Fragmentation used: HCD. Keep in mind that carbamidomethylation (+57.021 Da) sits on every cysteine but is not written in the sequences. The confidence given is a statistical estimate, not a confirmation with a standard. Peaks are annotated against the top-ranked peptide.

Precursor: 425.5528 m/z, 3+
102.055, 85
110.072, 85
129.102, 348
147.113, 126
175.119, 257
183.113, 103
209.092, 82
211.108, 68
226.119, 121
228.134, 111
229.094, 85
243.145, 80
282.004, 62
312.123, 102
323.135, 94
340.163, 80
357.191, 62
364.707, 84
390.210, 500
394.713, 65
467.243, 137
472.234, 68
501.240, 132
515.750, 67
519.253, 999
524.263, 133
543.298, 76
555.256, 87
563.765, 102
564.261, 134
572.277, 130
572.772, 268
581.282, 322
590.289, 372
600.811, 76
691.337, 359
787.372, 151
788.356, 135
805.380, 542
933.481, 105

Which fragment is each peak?
175.119 is y(1) +R, 390.210 is y(3) +SQ, 519.253 is y(4) +E, 590.289 is y(5) +A, 691.337 is y(6) +T, 805.380 is y(7) +N, 933.481 is y(8) +K, 467.243 is y(8)(2+), 524.263 is y(9)(2+) +N, 581.282 is y(10)(2+) +N, 228.134 is b(2) +IN, 501.240 is y(4)-H2O, 572.277 is y(5)-H2O, 787.372 is y(7)-H2O, 788.356 is y(7)-NH3, 515.750 is y(9)-NH3(2+), 572.772 is y(10)-NH3(2+), 211.108 is b(2)-NH3, 229.094 is int(NN), 243.145 is int(NK), 357.191 is int(NNK), 102.055 is E immonium

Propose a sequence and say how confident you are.
INNKNTAESQR
Reliability: 0.99

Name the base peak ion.
The identity of the m/z 519.253 peak is y(4): the last 4 residues (ESQR), charge 1+.

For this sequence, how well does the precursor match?
Against the calculated m/z of 425.5531, the error is -0.7 ppm.

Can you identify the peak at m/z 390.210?
Identity of m/z 390.210: y(3) - the last 3 residues (SQR), charge 1+.